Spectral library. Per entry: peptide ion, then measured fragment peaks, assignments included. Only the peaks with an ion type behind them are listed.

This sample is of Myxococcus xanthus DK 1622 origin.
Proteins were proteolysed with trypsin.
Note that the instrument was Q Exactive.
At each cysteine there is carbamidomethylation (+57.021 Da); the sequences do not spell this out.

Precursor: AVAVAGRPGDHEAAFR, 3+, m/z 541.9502
112.087 : 3 "immonium R-17"
120.081 : 3 "immonium F"
143.118 : 100 "a2"
171.113 : 59 "b2"
175.119 : 14 "y1"
242.150 : 25 "b3"
285.166 : 4 "internal AGR"
313.224 : 3 "a4"
341.220 : 3 "b4"
464.262 : 11 "y4"
500.236 : 6 "y9(2+)"
593.303 : 4 "y5"
606.797 : 14 "y11(2+)"
633.806 : 5 "y12-17(2+)"
642.315 : 55 "y12(2+)"
691.850 : 30 "y13(2+)"
718.363 : 4 "y14-18(2+)"
718.858 : 5 "y14-17(2+)"
727.368 : 84 "y14(2+)"
730.362 : 22 "y6"
999.465 : 13 "y9"
Estimated confidence: 99%

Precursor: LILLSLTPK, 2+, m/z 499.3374
70.066 : 24 "immonium P"
74.061 : 3 "immonium T"
84.082 : 10 "immonium K-17"
86.097 : 100 "immonium L/I"
129.103 : 11 "y1-18"
147.113 : 3 "y1"
173.129 : 10 "internal LS-28"
183.113 : 1 "internal LS-18"
199.181 : 41 "a2"
201.124 : 7 "internal LS"
226.154 : 1 "y2-18"
227.176 : 22 "b2"
244.166 : 16 "y2"
296.198 : 3 "internal LLS-18"
314.208 : 1 "internal LLS"
345.214 : 3 "y3"
658.413 : 6 "y6"
753.484 : 1 "y7-18"
771.496 : 13 "y7"
Estimated confidence: 99%

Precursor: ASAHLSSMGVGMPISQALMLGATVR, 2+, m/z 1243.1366
175.119 : 12 "y1"
339.177 : 27 "a4"
367.172 : 71 "b4"
452.260 : 33 "a5"
480.257 : 58 "b5"
503.290 : 22 "y5"
567.287 : 24 "b6"
616.377 : 12 "y6"
636.310 : 14 "b7-18"
654.319 : 16 "b7"
767.351 : 16 "b8-18"
785.359 : 12 "b8"
842.383 : 30 "b9"
941.453 : 39 "b10"
998.472 : 22 "b11"
1129.515 : 27 "b12"
1146.632 : 15 "y11"
1356.766 : 100 "y13"
1487.808 : 18 "y14"
1544.828 : 82 "y15"
1643.908 : 16 "y16"
1700.931 : 54 "y17"
1919.001 : 32 "y19"
2006.036 : 59 "y20"
2119.111 : 22 "y21"
Estimated confidence: 99%